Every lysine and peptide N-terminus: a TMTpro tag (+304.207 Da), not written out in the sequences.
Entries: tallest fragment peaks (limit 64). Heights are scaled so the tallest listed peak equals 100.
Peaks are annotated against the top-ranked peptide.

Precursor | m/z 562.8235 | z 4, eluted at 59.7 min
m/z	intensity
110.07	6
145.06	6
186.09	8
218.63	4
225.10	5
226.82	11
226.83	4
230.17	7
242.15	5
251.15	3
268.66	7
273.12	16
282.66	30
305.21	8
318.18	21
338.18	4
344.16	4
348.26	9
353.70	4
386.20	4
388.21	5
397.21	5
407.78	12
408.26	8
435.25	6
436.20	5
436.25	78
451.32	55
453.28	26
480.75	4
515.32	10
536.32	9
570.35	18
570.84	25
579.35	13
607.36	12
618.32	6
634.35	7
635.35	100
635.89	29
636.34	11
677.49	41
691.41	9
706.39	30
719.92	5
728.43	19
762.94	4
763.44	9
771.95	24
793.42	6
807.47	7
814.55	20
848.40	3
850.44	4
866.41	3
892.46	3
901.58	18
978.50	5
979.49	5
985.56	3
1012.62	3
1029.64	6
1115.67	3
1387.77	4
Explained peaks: 451.32 -> y1 +K, 677.49 -> y3 +LL, 814.55 -> y4 +H, 407.78 -> y4(2+), 901.58 -> y5 +S, 1029.64 -> y6 +Q, 515.32 -> y6(2+), 579.35 -> y7(2+) +Q, 635.89 -> y8(2+) +L, 728.43 -> y10(2+) +GQ, 771.95 -> y11(2+) +S, 807.47 -> y12(2+) +A, 436.25 -> b1 +M, 635.35 -> b3 +QA, 706.39 -> b4 +A, 793.42 -> b5 +S, 850.44 -> b6 +G, 978.50 -> b7 +Q, 1012.62 -> y6-NH3, 570.35 -> y7-H2O(2+), 570.84 -> y7-NH3(2+), 691.41 -> y9-NH3(2+), 719.92 -> y10-NH3(2+), 762.94 -> y11-H2O(2+), 763.44 -> y11-NH3(2+), 618.32 -> b3-NH3, 408.26 -> a1, 536.32 -> a2, 607.36 -> a3, 145.06 -> internal SG, 186.09 -> internal GQ, 225.10 -> internal SH, 242.15 -> internal QL, 251.15 -> internal HL, 273.12 -> internal SGQ, 338.18 -> internal SHL, 344.16 -> internal QQS, 386.20 -> internal SGQL, 110.07 -> immonium H, 305.21 -> cleaved tag
Best match: MQAASGQLQQSHLLK
Estimated confidence: 99%
Modified residues: only the fixed ones
Formula: C85[13C]14H168N24[15N]4O28S
Monoisotopic mass: 2247.2655 Da
Precursor mass error: -0.3 ppm
Intensity explained: 77%
Bonds covered: 12 of 14
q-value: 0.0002
Observed mass: 2247.265 Da
Order not shown by the fragments: Q2-A3

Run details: The enzyme used for digestion was trypsin. The instrument in this experiment was Orbitrap Fusion Lumos.